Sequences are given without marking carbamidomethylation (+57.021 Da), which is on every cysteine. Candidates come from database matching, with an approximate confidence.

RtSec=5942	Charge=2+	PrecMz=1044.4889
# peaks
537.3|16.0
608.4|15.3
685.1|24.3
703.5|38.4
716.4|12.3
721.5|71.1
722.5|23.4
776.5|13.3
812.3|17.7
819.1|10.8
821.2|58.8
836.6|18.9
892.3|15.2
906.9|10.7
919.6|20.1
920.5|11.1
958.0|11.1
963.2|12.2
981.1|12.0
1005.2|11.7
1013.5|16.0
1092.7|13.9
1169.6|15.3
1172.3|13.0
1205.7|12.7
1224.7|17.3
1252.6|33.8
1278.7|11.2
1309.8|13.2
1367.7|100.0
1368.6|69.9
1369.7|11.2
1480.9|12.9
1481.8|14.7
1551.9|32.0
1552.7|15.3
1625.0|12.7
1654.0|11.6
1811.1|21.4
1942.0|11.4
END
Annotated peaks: [(537.3, "y5"), (608.4, "y6"), (721.5, "y7"), (836.6, "y8"), (1169.6, "y10"), (821.2, "y13^2"), (919.6, "b7"), (1252.6, "b9"), (1367.7, "b10"), (1480.9, "b11"), (1551.9, "b12"), (776.5, "b12^2"), (1811.1, "b15"), (1942.0, "b16"), (703.5, "y7-H2O"), (716.4, "b6-NH3"), (1224.7, "a9"), (722.5, "y7 13C"), (920.5, "b7 13C"), (1368.6, "b10 13C"), (1481.8, "b11 13C"), (1552.7, "b12 13C")]
Putative peptide: FQGDREWFWDLATGTMK
Confidence in the match: 0.99
Bonds covered: 8 of 16; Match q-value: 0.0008; Protein: Hemopexin (HPX, P02790); Organism: Homo sapiens; Cleavage: one end was not made by the enzyme; Order taken from the database: F1-D4, R5-W7, F8-W9, T13-T15

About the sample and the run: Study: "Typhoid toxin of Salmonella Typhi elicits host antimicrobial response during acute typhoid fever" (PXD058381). Organism of origin: Homo sapiens. Plasma immunodepleted of 14 abundant proteins (MARS-14), acetone precipitated, S-Trap trypsin digestion; nanoLC (125 min gradient, C18) on Orbitrap Elite, label-free quantification with MaxQuant. The sample: material: blood plasma, immunodepleted of 14 abundant proteins. Proteolysis was carried out with trypsin. The measurements used LTQ Orbitrap Elite as the mass spectrometer and CID for fragmentation. Low-resolution MS/MS; allow 0.5 m/z on fragment masses.